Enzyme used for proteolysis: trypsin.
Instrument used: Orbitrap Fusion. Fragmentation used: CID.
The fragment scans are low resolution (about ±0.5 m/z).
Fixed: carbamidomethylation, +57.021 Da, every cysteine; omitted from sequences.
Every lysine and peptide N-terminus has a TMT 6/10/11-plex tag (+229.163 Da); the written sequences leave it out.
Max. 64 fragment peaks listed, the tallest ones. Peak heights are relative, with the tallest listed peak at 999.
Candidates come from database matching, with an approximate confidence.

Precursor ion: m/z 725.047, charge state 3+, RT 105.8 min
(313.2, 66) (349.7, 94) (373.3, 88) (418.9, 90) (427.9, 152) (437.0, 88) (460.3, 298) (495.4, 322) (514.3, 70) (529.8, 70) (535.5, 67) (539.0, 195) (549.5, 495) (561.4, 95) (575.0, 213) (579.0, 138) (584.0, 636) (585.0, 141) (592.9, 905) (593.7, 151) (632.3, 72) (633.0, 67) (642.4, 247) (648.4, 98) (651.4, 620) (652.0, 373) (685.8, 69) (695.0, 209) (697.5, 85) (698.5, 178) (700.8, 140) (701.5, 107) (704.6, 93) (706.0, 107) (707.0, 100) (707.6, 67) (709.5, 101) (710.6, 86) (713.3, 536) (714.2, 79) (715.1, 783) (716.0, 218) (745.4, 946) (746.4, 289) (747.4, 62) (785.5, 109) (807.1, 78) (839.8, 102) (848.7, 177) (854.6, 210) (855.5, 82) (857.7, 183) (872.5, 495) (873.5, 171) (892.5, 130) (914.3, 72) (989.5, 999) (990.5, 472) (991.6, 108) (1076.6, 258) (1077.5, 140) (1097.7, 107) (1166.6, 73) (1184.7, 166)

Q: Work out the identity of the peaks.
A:
  349.7 b4²⁺
  373.3 y7²⁺
  437.0 b6²⁺
  460.3 y4
  495.4 y9²⁺
  514.3 b2
  529.8 y10-H2O²⁺
  539.0 y10²⁺
  549.5 b8²⁺
  561.4 y5
  584.0 b9-H2O²⁺
  592.9 b9²⁺
  632.3 b10-H2O²⁺
  642.4 y12-H2O²⁺
  648.4 y6
  651.4 y12²⁺
  685.8 y13-H2O²⁺
  695.0 y13²⁺
  698.5 b4
  706.0 b11-H2O²⁺
  715.1 b11²⁺
  745.4 y7
  746.4 y7 13C
  785.5 b5
  807.1 b13²⁺
  848.7 b14-H2O²⁺
  854.6 b6-H2O
  855.5 b6-H2O 13C
  857.7 b14²⁺
  872.5 b6
  873.5 b6 13C
  892.5 y8
  989.5 y9
  990.5 y9 13C
  1076.6 y10
  1077.5 y10 13C
  1097.7 b8
  1166.6 b9-H2O
  1184.7 b9

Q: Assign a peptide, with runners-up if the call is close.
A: FHALSSPQSPFPSTPTSR - confident

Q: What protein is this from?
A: Signal-induced proliferation-associated 1-like protein 1 (SIPA1L1, O43166), residues 1560 to 1577.

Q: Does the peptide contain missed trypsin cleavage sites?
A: No, none.

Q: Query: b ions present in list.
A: b2, b4, b5, b6, b8, b9, b11, b13 and b14.

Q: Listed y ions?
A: y4, y5, y6, y7, y8, y9, y10, y12 and y13.